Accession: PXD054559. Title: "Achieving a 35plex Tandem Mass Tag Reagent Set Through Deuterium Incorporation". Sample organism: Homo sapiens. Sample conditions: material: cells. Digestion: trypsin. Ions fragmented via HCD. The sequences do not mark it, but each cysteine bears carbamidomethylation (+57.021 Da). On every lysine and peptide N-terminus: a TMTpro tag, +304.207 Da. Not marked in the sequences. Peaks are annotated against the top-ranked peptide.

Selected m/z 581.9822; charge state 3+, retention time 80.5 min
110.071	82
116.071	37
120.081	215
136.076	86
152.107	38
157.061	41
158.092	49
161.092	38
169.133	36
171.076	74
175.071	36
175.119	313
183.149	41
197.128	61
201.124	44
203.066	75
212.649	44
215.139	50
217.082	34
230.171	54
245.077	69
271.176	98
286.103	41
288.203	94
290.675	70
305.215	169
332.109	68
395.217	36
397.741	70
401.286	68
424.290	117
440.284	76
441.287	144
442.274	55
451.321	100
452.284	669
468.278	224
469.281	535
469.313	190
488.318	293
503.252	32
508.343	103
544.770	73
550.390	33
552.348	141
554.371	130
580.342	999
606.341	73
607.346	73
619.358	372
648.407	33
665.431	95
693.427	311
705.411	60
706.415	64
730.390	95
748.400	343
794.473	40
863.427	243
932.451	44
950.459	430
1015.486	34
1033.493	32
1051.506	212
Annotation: y1 +R at 175.119, y2 +L at 288.203, y3 +L at 401.286, y4 +S at 488.318, y5 +M at 619.358, y6 +E at 748.400, y7 +D at 863.427, y8 +S at 950.459, y9 +T at 1051.506, b1 +F at 452.284, b2 +Q at 580.342, b3 +L at 693.427, b4 +T at 794.473, y1-NH3 at 158.092, y2-NH3 at 271.176, y6-H2O at 730.390, y8-H2O at 932.451, y9-H2O at 1033.493, a1 at 424.290, a2 at 552.348, a3 at 665.431, internal SD-CO at 175.071, internal LT-H2O at 197.128, internal SL at 201.124, internal SD at 203.066, internal LT at 215.139, internal DE-CO at 217.082, internal DE at 245.077, internal SDE at 332.109, immonium F at 120.081, cleaved tag at 305.215
Proposed peptides:
  FQLTSDEMSLLR, probability 0.99
Elemental formula: C70[13C]7H127N17[15N]2O24S | Theoretical neutral mass: 1742.9198 Da | Precursor mass error: +2.9 ppm | Bond coverage: 11 of 11 | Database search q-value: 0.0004 | From protein: Conserved oligomeric Golgi complex subunit 6 (COG6, Q9Y2V7) | Protein positions: 160-171 | Residues whose order the peaks leave open: none